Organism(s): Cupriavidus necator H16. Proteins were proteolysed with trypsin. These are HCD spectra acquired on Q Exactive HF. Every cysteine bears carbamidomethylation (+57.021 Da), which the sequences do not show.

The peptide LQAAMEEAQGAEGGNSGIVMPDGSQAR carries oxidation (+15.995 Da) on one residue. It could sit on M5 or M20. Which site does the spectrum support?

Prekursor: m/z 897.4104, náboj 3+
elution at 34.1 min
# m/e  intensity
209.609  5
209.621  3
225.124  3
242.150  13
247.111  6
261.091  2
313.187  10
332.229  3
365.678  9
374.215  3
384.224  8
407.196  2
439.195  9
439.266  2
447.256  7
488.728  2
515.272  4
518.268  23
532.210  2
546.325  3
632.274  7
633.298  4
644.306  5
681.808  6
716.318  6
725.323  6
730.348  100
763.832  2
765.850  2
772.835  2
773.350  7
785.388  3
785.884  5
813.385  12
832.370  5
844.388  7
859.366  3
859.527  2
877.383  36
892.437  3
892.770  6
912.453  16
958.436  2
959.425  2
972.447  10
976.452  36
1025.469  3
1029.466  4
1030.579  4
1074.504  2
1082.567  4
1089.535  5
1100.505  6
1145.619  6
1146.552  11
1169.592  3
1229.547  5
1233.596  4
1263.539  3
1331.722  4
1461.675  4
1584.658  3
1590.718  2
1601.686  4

It is M20, and not M5, that fits y8 at 877.383, y9 at 976.452 and y11 at 1146.552. The peptide is LQAAMEEAQGAEGGNSGIVM[Oxidation]PDGSQAR, with the modification on M20.

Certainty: near certain, 99%
Fragment ions: 374.215: y3 +QAR, 518.268: y5 +GS, 633.298: y6 +D, 730.348: y7 +P, 365.678: y7++, 877.383: y8 +M[Oxidation], 439.195: y8++, 976.452: y9 +V, 488.728: y9++, 1089.535: y10 +I, 1146.552: y11 +G, 1233.596: y12 +S, 1461.675: y15 +GGN, 1590.718: y16 +E, 242.150: b2 +LQ, 313.187: b3 +A, 384.224: b4 +A, 644.306: b6 +ME, 773.350: b7 +E, 844.388: b8 +A, 972.447: b9 +Q, 1029.466: b10 +G, 1100.505: b11 +A, 1229.547: b12 +E, 1601.686: b17, 813.385: y8-CH4SO, 859.366: y8-H2O, 407.196: y8-CH4SO++, 912.453: y9-CH4SO, 958.436: y9-H2O, 1169.592: y12-CH4SO, 225.124: b2-NH3, 1584.658: b17-NH3, 247.111: int(VM[Oxidation]), 261.091: int(ME)